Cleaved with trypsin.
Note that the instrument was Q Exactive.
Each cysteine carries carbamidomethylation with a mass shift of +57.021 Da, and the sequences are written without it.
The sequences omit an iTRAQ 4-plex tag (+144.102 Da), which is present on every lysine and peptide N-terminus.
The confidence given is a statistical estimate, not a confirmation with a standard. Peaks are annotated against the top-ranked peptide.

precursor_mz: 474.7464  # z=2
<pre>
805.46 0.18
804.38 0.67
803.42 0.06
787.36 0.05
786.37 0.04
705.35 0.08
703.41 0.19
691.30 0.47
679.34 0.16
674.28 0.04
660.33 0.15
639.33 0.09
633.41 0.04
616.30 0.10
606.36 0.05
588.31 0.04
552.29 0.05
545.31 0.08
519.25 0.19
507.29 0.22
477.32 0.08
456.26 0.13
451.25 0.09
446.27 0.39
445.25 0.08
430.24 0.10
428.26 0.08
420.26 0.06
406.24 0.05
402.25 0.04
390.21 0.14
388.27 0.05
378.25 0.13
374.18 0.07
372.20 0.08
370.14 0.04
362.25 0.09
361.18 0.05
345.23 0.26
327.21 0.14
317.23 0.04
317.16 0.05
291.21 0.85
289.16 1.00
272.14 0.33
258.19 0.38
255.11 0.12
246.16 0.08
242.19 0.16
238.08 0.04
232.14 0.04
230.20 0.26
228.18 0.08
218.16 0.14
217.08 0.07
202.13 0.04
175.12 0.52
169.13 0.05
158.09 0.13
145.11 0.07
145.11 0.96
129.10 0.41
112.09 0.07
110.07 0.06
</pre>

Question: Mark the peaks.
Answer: 175.12 is y(1) +R, 289.16 is y(2) +N, 691.30 is y(6), 258.19 is b(1) +L, 345.23 is b(2) +S, 545.31 is b(4) +EA, 660.33 is b(5) +D, 158.09 is y(1)-NH3, 272.14 is y(2)-NH3, 674.28 is y(6)-NH3, 327.21 is b(2)-H2O, 456.26 is b(3)-H2O, 230.20 is a(1), 317.23 is a(2), 446.27 is a(3), 112.09 is Imm-R-NH3, 145.11 is intact tag

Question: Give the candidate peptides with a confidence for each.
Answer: LSEADNR
Estimated confidence: fairly confident, 95%
Close rivals: -

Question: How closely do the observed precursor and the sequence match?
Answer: The theoretical m/z is 474.7470, which gives an error of -1.2 ppm.

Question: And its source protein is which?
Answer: Translocon-associated protein subunit gamma (Ssr3, Q9DCF9), residues 104 to 110.